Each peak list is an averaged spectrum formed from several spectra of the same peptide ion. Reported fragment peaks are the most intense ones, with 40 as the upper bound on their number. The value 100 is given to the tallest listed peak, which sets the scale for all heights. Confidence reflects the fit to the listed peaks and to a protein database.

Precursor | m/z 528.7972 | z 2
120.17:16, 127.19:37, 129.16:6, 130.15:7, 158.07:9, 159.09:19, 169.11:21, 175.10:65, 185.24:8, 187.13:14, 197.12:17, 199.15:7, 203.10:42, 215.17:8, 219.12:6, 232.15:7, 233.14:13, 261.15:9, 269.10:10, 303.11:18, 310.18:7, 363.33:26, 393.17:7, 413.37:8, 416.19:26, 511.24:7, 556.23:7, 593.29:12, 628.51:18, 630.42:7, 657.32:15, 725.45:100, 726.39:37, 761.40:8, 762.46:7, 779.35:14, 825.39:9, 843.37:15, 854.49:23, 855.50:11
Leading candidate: AMEPVLLAGR (0.99)
Formula: C46H81N13O13S
Intensity explained: 57%
Backbone bonds with an ion: 6 of 9
Matched peaks: 158.07 y1-17, 175.10 y1 or a2, 203.10 b2, 215.17 y2-17, 232.15 y2, 303.11 y3, 363.33 y7^2+, 416.19 y4, 628.51 y6, 725.45 y7, 726.39 y7 isotope, 825.39 b8, 854.49 y8, 855.50 y8 isotope

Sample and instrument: Derived from Zea mays. Ion dissociation was performed by HCD. Fragments were measured at unit resolution, so match them within 0.5 m/z.